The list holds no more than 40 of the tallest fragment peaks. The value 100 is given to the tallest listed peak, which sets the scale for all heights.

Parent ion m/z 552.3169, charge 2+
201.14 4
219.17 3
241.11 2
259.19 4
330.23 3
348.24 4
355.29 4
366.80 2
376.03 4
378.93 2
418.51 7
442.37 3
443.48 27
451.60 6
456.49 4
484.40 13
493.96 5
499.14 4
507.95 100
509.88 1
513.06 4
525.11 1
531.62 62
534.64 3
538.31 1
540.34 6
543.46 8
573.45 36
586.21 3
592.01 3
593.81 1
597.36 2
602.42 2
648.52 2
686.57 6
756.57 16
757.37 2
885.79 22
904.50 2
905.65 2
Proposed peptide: (tmtpro)-LLPQEEA
Confidence in the match: highly likely
Next best: none in contention
Modified residues: a TMTpro tag on the N-terminus; Chemical formula: C43[13C]7H83N9[15N]2O16; Calculated mass: 1102.6195 Da; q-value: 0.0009; Observed mass: 1102.619 Da; Residues whose order the peaks leave open: P3-Q4, E6-A7
Peak annotations:
219.17  y2 +EA
348.24  y3 +E
573.45  y5 +PQ
686.57  y6 +L
418.51  b1 +(tmtpro)-L
531.62  b2 +L
756.57  b4 +PQ
885.79  b5 +E
330.23  y3-H2O
543.46  p-H2O++
757.37  b4 13C

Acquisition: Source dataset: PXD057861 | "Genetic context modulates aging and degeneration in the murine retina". Biological source: Mus musculus. Half retinas extracted in methanol:acetonitrile:water, protein pellets resolubilized, reduced, alkylated, trypsin digested, C18 cleaned, TMTpro 16-plex labelled with pooled carrier; nanoLC 180 min on Orbitrap Eclipse with FAIMS, SPS MS3 real-time search, positive mode. Peptides were produced with trypsin as the protease. The measurements used Orbitrap Eclipse as the mass spectrometer and CID for fragmentation. MS2 resolution: low (0.5 m/z tolerance).